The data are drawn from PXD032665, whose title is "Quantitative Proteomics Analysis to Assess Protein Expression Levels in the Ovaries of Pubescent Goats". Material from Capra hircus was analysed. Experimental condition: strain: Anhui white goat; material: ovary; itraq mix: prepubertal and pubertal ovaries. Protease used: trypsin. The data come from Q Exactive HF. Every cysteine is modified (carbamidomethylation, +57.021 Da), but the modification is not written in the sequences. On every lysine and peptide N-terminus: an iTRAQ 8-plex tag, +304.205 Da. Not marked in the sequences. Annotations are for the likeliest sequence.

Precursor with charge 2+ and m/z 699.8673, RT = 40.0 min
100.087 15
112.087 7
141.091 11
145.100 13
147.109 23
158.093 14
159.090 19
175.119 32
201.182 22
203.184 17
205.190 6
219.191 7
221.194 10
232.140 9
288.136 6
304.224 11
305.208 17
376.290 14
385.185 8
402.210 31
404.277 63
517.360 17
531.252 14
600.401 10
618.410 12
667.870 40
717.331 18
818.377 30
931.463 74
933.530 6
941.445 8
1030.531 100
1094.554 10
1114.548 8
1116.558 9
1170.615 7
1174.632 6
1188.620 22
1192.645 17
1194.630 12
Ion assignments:
  175.119 y1 +R
  404.277 b1 +V
  517.360 b2 +L
  618.410 b3 +T
  933.530 b5 +WE
  158.093 y1-NH3
  402.210 y4-CH4SO
  531.252 y5-CH4SO
  717.331 y6-CH4SO
  818.377 y7-CH4SO
  931.463 y8-CH4SO
  600.401 b3-H2O
  376.290 a1
  667.870 precursor-CH4SO 2+
  112.087 imm(R-NH3)
  159.090 imm(W)
Interpretation: VLTWESGM[Oxidation]R - 0.99
Elemental formula: C54[13C]7H99N16[15N]O18S
Monoisotopic mass: 1397.7280 Da
Matched intensity: 52%
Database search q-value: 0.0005
Measured neutral mass: 1397.720 Da
Stretches of unproven order: W4-E5, S6-M8